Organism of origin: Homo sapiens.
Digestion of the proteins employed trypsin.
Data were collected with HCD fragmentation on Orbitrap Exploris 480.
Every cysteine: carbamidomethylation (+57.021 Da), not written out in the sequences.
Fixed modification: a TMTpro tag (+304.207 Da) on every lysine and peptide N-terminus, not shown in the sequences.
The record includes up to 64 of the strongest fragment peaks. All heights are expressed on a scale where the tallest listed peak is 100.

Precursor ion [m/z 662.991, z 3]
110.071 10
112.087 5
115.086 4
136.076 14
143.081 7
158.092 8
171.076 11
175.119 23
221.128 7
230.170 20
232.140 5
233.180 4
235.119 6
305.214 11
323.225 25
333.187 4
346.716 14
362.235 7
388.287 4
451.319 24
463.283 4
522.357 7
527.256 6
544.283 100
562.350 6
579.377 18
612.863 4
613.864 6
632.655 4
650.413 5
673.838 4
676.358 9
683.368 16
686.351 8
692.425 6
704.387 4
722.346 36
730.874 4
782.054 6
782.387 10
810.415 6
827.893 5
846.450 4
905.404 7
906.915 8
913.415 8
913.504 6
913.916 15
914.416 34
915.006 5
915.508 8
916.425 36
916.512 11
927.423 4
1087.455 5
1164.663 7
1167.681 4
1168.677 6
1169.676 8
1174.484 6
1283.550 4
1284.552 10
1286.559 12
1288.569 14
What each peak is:
112.09,imm R-17
136.08,imm Y
158.09,y1-17
175.12,y1
232.14,y2
305.21,cleaved tag
333.19,y3
362.24,b1
463.28,b2
527.26,y5-17
544.28,y5
683.37,b4
722.35,b10^2+
827.89,b12^2+
927.42,y8-17
1087.46,y9-17
1174.48,y10-17
Match: GTYGLSCQ[Deamidated]RDPNTGR, fairly high
Modified residues: deamidation on Q8
Molecular formula: C75[13C]7H132N24[15N]2O29S
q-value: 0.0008
Precursor neutral mass: 1985.951 Da
Stretches of unproven order: Y3-G4, L5-D10, P11-N12